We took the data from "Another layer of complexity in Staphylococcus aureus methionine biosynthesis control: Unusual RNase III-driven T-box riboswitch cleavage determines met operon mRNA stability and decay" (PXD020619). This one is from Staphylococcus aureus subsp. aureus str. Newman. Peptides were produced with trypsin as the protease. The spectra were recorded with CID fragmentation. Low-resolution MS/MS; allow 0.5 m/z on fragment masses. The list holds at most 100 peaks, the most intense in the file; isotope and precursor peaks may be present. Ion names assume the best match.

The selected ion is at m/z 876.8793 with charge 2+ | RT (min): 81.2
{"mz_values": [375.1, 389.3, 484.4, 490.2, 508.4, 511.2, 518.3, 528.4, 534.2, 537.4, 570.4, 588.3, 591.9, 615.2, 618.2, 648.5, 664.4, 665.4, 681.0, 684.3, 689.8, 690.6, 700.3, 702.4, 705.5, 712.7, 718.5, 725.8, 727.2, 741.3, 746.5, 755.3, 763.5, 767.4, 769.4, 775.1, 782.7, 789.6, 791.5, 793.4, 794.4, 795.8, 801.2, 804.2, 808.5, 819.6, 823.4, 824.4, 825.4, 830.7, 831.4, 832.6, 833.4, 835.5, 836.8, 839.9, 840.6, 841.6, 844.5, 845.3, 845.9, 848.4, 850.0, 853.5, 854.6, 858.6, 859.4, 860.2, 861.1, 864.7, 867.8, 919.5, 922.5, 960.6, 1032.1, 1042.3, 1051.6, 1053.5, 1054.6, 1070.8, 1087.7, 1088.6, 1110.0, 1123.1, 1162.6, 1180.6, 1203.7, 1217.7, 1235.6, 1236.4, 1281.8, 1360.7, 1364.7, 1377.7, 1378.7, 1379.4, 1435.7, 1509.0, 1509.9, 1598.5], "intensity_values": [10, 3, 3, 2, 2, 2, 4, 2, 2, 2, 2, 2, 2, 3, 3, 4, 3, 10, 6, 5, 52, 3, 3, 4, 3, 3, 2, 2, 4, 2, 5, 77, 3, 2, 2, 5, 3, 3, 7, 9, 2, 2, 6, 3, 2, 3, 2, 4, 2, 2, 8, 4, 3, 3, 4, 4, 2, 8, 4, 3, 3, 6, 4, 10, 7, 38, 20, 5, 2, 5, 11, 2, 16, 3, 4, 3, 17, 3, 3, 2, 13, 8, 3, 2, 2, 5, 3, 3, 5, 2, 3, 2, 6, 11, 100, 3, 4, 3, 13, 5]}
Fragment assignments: 375.1 = b3; 389.3 = y3; 518.3 = y4; 648.5 = y5-NH3; 665.4 = y5; 684.3 = b6-H2O; 689.8 = y11 2+; 702.4 = b6; 755.3 = y12 2+; 793.4 = y6; 794.4 = y6 isotope; 831.4 = b7; 832.6 = b7 isotope; 867.8 = prec-H2O 2+; 922.5 = y7; 960.6 = b8; 1051.6 = y8; 1162.6 = y9-H2O; 1180.6 = y9; 1217.7 = b10-H2O; 1235.6 = b10; 1236.4 = b10 isotope; 1281.8 = y10; 1360.7 = y11-H2O; 1364.7 = b11; 1378.7 = y11; 1435.7 = b12; 1509.9 = y12
Best candidate: DQMPTEEEQFEAYK[+8.0142]
Estimated confidence: 0.99
Alternative assignments: nothing close
Monoisotopic mass: 1751.7440 Da
Precursor mass error: +0.0 ppm
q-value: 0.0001